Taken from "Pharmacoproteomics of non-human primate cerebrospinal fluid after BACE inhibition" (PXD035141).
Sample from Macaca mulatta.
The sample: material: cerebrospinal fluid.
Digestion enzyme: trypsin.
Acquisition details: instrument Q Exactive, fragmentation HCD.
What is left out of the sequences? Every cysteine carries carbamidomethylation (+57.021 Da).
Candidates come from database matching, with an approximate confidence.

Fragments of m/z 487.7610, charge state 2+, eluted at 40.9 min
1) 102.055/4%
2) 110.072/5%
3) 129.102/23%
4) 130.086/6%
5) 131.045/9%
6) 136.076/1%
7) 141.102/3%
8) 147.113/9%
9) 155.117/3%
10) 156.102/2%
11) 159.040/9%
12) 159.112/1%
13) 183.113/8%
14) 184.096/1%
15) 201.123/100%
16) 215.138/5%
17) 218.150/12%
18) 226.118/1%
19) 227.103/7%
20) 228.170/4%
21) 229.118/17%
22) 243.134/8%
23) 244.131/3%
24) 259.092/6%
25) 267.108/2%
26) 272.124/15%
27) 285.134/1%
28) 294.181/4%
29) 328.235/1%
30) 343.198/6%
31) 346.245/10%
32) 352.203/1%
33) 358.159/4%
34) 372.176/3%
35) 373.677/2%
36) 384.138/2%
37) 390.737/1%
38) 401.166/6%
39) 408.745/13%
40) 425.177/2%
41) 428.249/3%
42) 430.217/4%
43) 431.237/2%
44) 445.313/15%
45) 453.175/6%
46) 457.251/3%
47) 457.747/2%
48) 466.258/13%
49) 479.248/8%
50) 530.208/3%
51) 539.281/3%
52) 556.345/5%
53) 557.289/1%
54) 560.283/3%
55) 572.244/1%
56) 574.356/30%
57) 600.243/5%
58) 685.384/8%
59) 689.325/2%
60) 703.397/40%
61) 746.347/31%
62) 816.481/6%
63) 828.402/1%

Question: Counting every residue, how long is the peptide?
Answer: It has 8 residues.

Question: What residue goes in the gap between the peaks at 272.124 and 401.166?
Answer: Subtraction gives 129.042, which matches the residue mass of glutamate (E) (129.043).

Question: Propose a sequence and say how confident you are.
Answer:
* [Carbamyl]-DLEEVKAK (0.85)

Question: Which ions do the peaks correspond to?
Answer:
147.11 y1 +K
218.15 y2 +A
346.25 y3 +K
445.31 y4 +V
574.36 y5 +E
703.40 y6 +E
352.20 y6^2
816.48 y7 +L
408.75 y7^2
159.04 b1 +[Carbamyl]-D
272.12 b2 +L
401.17 b3 +E
530.21 b4 +E
828.40 b7 +VKA
129.10 y1-H2O
130.09 y1-NH3
201.12 y2-NH3
328.24 y3-H2O
556.35 y5-H2O
685.38 y6-H2O
343.20 y6-H2O^2
131.05 a1
244.13 a2
479.25 parent-NH3^2
215.14 int(LE-CO)
228.17 int(VK)
229.12 int(EV)
243.13 int(LE)
259.09 int(EE)
358.16 int(EEV)
372.18 int(LEE)
428.25 int(EVKA)
102.06 immonium E